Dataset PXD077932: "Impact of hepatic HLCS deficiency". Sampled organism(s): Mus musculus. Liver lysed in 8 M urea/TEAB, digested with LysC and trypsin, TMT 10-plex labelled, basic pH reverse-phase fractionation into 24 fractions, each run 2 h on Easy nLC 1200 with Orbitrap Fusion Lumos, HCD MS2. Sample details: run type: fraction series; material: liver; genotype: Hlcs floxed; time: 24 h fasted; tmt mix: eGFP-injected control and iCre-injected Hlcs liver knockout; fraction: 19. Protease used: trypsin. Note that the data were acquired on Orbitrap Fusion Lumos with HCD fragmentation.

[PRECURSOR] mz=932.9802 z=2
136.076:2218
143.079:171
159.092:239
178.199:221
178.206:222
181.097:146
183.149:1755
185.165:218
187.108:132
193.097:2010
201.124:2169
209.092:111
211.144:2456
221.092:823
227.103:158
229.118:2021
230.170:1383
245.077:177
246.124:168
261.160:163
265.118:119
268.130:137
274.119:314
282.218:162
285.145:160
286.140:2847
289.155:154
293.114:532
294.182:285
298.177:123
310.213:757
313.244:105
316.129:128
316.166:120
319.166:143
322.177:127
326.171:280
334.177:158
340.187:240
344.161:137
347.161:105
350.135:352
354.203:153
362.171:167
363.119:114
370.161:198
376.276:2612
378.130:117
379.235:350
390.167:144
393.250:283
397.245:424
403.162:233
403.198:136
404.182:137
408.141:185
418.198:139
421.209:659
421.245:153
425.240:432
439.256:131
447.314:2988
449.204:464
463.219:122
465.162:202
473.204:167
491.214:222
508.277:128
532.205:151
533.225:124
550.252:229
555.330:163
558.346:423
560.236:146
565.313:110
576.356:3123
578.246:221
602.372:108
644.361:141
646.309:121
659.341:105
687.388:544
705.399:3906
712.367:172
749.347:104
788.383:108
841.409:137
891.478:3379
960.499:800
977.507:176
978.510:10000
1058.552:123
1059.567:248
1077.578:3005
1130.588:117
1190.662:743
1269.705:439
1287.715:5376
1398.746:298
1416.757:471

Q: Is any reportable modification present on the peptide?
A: Yes, the peptide carries a TMT 6/10/11-plex tag on K14.

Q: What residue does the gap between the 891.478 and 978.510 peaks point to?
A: The step is 87.032; serine (S) has residue mass 87.032 and matches it.

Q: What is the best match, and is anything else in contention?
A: DLGYEPLVSWEEAK[+229.1629]
Probability: 0.99

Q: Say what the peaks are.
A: imm(Y) (136.076), imm(W) (159.092), PL-CO internal (183.149), VS internal (187.108), GY-CO internal (193.097), a2 (201.124), EP-H2O internal (209.092), PL internal (211.144), GY internal (221.092), EP internal (227.103), b2 (229.118), cleaved tag (230.170), SW-CO internal (246.124), YE-CO internal (265.118), b3-H2O (268.130), SW internal (274.119), b3 (286.140), YE internal (293.114), PLV internal (310.213), WE internal (316.129), EPL-H2O internal (322.177), LGY internal (334.177), EPL internal (340.187), GYE internal (350.135), y1 (376.276), YEP internal (390.167), PLVS internal (397.245), SWE internal (403.162), a4 (421.209), EPLV internal (439.256), y2 (447.314), b4 (449.204), LGYE internal (463.219), SWEE internal (532.205), a5 (550.252), y3-H2O (558.346), b5-H2O (560.236), y3 (576.356), b5 (578.246), y9^2 (644.361), y4-H2O (687.388), y4 (705.399), PLVSWE internal (712.367), b7 (788.383), y5 (891.478), y6-H2O (960.499), y6 (978.510), y7-H2O (1059.567), y7 (1077.578), y8 (1190.662), y9-H2O (1269.705), y9 (1287.715), y10-H2O (1398.746), y10 (1416.757)

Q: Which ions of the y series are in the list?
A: y1, y2, y3, y4, y5, y6, y7, y8, y9 and y10.